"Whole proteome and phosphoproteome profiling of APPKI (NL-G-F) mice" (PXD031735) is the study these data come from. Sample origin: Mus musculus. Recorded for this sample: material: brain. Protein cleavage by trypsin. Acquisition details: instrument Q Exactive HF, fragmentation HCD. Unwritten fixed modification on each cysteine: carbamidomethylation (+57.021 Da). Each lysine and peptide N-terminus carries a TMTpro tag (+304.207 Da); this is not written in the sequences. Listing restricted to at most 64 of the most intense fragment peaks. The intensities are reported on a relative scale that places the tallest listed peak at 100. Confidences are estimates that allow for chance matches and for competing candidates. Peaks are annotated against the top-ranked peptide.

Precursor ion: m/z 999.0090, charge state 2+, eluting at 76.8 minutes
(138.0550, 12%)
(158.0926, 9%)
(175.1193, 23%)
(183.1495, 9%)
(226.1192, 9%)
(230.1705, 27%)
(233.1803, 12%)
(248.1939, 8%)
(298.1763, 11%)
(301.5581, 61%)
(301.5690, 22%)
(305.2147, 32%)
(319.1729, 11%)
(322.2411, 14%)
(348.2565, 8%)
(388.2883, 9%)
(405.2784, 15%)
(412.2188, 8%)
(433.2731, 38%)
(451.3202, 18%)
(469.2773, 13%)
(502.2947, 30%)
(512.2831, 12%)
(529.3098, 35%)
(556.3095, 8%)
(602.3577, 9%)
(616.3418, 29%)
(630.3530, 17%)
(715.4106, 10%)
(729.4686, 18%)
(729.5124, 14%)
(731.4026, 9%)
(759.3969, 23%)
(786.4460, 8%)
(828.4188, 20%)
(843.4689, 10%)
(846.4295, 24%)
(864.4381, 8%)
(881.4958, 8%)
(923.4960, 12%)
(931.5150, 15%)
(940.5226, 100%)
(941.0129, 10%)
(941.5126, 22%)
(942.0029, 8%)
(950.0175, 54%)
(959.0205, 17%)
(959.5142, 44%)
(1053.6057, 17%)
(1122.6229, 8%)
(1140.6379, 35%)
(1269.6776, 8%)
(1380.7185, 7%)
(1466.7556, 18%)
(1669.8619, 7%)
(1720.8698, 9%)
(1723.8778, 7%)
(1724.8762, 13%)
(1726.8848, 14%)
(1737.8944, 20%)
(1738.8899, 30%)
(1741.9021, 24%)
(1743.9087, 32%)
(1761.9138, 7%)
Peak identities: 175.1193 y(1) +R, 319.1729 y(3) +SG, 529.3098 y(5) +PL, 616.3418 y(6) +S, 715.4106 y(7) +V, 786.4460 y(8) +A, 843.4689 y(9) +G, 940.5226 y(10) +P, 1053.6057 y(11) +L, 1140.6379 y(12) +S, 1269.6776 y(13) +E, 433.2731 b(1) +Q, 158.0926 y(1)-NH3, 512.2831 y(5)-NH3, 923.4960 y(10)-NH3, 1122.6229 y(12)-H2O, 1380.7185 y(14)-NH3, 1466.7556 y(15)-H3PO4, 502.2947 b(2)-H3PO4, 630.3530 b(3)-H3PO4, 759.3969 b(4)-H3PO4, 846.4295 b(5)-H3PO4, 959.5142 b(6)-H3PO4, 405.2784 a(1), 950.0175 precursor-H3PO4(2+), 226.1192 internal PGA, 298.1763 internal SLP, 412.2188 internal PGAVS, 305.2147 tag ion
Proposed sequence: QS[Phospho]QESLPGAVSPLSGR
Assignment confidence: 0.99
Molecular formula: C75[13C]7H139N22[15N]2O31P; Precursor error: +4.2 ppm; Intensity explained: 55%; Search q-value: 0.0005; Source protein: Ankyrin repeat domain 34A (Ankrd34a, B2RW11); Position in protein: 381-396; Neutral mass: 1996.003 Da